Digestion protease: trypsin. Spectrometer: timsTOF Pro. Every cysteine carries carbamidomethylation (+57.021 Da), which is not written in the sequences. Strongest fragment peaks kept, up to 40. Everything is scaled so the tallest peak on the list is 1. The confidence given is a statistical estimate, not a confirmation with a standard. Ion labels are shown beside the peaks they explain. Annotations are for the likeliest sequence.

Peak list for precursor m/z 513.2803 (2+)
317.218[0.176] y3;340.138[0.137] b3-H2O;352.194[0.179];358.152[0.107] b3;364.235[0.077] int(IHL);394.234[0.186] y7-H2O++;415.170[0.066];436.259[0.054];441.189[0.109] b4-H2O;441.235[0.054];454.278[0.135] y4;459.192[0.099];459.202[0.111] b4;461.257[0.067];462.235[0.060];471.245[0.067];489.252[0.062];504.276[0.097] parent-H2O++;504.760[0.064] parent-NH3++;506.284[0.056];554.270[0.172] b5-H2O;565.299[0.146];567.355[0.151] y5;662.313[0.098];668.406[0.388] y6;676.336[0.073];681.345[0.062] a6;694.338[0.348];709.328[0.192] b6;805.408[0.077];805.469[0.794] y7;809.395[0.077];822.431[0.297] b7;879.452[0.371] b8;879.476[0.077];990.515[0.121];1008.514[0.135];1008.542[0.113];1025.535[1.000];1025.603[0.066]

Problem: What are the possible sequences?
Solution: GYHTIHLGK
ID confidence: confident
Probably co-isolated: FGKEEAFAK, 2+, precursor 513.77. Ions: y4 436.259, b4 462.235, y5 565.299, b6 662.313, y6 694.338